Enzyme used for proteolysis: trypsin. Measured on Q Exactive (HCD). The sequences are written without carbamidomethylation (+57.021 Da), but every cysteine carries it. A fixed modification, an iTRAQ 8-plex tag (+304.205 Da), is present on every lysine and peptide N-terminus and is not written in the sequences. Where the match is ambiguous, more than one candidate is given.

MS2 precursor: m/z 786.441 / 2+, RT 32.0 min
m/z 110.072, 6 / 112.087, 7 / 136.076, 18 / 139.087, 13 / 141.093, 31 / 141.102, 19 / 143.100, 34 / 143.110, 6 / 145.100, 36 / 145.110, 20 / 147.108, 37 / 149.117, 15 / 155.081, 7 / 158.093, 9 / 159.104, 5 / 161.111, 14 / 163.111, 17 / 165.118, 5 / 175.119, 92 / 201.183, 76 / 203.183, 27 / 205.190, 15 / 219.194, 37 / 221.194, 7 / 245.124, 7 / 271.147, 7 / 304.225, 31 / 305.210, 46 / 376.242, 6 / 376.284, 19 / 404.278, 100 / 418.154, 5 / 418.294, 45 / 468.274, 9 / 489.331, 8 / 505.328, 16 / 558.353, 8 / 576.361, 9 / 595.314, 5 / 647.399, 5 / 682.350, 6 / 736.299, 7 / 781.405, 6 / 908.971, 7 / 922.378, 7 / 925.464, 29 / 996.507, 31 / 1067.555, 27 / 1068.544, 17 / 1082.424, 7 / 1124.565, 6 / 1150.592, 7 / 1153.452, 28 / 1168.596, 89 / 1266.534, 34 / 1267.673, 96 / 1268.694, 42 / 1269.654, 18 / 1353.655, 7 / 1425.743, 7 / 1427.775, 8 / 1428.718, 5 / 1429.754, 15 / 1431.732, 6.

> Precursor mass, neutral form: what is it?
A neutral mass of 1570.867 Da follows from (m/z − 1.00728) × 2.

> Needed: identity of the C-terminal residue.
Arginine (R).

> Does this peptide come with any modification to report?
No, nothing to report.

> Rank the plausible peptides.
* VTAAGSVSAYVSR 0.90

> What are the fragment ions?
175.119 y1, 595.314 y5, 682.350 y6, 781.405 y7, 925.464 y9, 996.507 y10, 1067.555 y11, 1168.596 y12, 404.278 b1, 505.328 b2, 576.361 b3, 647.399 b4, 158.093 y1-NH3, 245.124 y2-NH3, 1150.592 y12-H2O, 558.353 b3-H2O, 376.284 a1, 112.087 immonium R-NH3, 136.076 immonium Y, 305.210 intact tag

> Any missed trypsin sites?
No.

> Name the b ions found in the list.
b1, b2, b3 and b4.

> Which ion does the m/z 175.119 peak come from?
The ion observed at m/z 175.119 is y1. It represents the last residue (R), charge 1+.

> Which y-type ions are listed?
y1, y5, y6, y7, y9, y10, y11 and y12.